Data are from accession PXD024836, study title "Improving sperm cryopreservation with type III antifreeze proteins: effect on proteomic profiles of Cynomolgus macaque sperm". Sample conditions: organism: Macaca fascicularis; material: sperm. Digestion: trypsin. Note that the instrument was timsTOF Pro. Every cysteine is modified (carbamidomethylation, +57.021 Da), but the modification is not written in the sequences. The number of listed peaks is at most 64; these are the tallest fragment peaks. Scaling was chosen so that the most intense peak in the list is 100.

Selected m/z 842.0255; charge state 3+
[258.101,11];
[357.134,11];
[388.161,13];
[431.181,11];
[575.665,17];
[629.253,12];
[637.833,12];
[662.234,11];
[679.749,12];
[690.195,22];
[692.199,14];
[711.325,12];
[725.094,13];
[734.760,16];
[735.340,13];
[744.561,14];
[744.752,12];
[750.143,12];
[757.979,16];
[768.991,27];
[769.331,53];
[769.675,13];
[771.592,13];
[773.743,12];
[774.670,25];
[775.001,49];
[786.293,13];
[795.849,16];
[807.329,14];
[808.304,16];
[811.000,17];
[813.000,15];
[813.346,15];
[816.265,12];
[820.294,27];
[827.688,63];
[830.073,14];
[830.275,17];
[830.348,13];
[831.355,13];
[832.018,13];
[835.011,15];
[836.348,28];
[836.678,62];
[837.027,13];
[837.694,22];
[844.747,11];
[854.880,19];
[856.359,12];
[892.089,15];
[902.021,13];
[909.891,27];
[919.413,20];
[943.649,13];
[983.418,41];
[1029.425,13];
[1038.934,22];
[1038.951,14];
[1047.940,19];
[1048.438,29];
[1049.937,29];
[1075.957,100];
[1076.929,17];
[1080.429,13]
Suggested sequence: SDKGEEQCQDHQELDFISGMK[Carbamyl], probability 0.25; alternatively SDK[Carbamyl]GEEQCQDHQELDFISGMK, probability 0.10
Ion assignments for the leading candidate:
b6-NH3 629.253
y19+++ 774.670
y19+++ iso1 775.001
b13++ 786.293
y13++ 795.849
parent-NH3+++ 836.348
parent-NH3+++ iso1 836.678